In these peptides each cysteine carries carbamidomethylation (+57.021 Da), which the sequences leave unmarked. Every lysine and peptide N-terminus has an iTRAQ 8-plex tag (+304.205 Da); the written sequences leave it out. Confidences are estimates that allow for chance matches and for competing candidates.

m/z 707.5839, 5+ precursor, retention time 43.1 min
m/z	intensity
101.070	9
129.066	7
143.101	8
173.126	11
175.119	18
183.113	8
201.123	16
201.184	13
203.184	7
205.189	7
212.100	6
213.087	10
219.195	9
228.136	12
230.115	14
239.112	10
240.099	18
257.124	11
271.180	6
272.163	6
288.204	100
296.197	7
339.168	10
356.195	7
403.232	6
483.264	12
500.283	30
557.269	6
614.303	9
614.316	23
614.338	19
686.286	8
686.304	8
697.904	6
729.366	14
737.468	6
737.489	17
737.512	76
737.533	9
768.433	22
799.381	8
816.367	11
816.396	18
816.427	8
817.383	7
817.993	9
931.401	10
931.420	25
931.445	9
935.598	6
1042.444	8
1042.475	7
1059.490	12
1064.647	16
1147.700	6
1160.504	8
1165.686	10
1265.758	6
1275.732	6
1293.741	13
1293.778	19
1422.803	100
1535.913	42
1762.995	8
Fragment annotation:
mz,ion
175.119,y1 +R
288.204,y2 +L
403.232,y3 +D
500.283,y4 +P
614.316,y5 +N
729.366,y6 +D
816.396,y7 +S
931.420,y8 +D
1059.490,y9 +Q
1160.504,y10 +T
737.512,b1 +K
935.598,b3 +PT
1064.647,b4 +E
1165.686,b5 +T
1293.778,b6 +Q
1422.803,b7 +E
1535.913,b8 +L
817.993,b9^2 +V
1762.995,b10 +Q
271.180,y2-17
483.264,y4-17
1042.444,y9-17
1147.700,b5-18
1275.732,b6-18
1293.741,b18-17^2
183.113,int LS-18
201.123,int LS
213.087,int PD
228.136,int VQ
230.115,int TQ
257.124,int QQ
272.163,int SLA
356.195,int VQQ
101.070,immonium Q
Interpretation: KPTETQELVQQVLSLATQDSDNPDLR
Match confidence: high, 99%
PTMs: only the fixed ones; Calculated monoisotopic mass: 3532.8834 Da; Mass error: -0.1 ppm; Cleavages seen: 19 of 25; Protein's organism: Felis catus; Neutral mass: 3532.883 Da; Residues whose order the peaks leave open: P2-T3, Q11-A16

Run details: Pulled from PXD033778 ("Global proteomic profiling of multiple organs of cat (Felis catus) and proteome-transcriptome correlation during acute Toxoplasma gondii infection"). This sample is of Felis catus origin. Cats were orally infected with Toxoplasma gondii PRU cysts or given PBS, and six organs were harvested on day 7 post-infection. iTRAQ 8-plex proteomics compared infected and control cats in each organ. Sample conditions: time: 7 days post-infection. The proteins underwent trypsin digestion. For these measurements the instrument was TripleTOF 5600.